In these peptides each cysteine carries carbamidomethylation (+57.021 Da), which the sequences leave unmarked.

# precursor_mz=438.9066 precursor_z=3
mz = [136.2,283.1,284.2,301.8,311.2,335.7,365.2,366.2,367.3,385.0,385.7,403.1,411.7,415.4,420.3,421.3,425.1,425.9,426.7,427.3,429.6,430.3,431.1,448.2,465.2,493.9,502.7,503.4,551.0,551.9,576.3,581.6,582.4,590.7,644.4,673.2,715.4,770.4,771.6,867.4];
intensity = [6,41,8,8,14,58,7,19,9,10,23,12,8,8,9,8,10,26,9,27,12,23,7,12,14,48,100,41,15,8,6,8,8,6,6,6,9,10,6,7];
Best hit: YFHPPAHLQAK[+6.0201]
Certainty: near certain
Molecular formula: C57[13C]6H89N17O14; Calculated monoisotopic mass: 1313.6976 Da; Precursor error: +0.3 ppm; Backbone bonds with an ion: 8 of 10; Measured neutral mass: 1313.698 Da
Ions assigned: a2 at 283.1 | y5^2 at 301.8 | b2 at 311.2 | y9^3 at 335.7 | y7^2 at 385.7 | a3 at 420.3 | b7^2 at 425.9 | b3-H2O at 430.3 | b3-H2O 13C at 431.1 | b3 at 448.2 | y4 at 465.2 | y9^2 at 502.7 | y10^2 at 576.3 | b10^2 at 581.6 | y6 at 673.2 | y7 at 770.4 | y7 13C at 771.6 | y8 at 867.4

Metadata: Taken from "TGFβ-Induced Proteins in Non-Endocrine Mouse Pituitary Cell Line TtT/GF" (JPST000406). Sample species: Mus musculus. Sample details: strain: TtT/GF; material: cultured cells; silac mix: vehicle (light) and TGFβ (heavy); fraction: fraction 21. Digested with trypsin. Instrument for these spectra: LTQ Orbitrap. Low-resolution MS/MS; allow 0.5 m/z on fragment masses.